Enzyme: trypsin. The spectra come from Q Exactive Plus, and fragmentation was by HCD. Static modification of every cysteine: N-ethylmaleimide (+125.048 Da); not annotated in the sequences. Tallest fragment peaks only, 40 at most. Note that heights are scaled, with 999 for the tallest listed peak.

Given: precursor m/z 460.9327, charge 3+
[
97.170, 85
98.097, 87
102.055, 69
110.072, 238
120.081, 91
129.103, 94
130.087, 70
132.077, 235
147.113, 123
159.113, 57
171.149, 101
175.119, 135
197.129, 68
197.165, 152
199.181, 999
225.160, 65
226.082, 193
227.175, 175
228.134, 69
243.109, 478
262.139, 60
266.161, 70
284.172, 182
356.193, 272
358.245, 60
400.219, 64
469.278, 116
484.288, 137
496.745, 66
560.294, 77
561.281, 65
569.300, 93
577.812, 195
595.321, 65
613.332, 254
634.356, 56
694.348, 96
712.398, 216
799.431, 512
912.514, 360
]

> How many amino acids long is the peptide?
Its length is 12 residues.

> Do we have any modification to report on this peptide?
Modifications to report: none.

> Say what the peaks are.
ion	m/z
y1+ +K	147.113
y2+ +H	284.172
y4+ +SL	484.288
y5+ +E	613.332
y6+ +V	712.398
y7+ +S	799.431
y7++	400.219
y8+ +L	912.514
y10++ +NQ	577.812
y11++ +I	634.356
b2+ +LI	227.175
b4+ +NQ	469.278
y1-H2O+	129.103
y1-NH3+	130.087
y2-H2O+	266.161
y5-H2O+	595.321
y10-NH3++	569.300
a2+	199.181
internal-IN	228.134
internal-NQ	243.109
internal-INQ	356.193
imm. E	102.055
imm. H	110.072

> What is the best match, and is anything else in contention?
1) LINQLSVESLHK (0.99)

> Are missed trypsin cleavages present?
None.

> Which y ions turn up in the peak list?
y1, y2, y4, y5, y6, y7, y8, y10 and y11.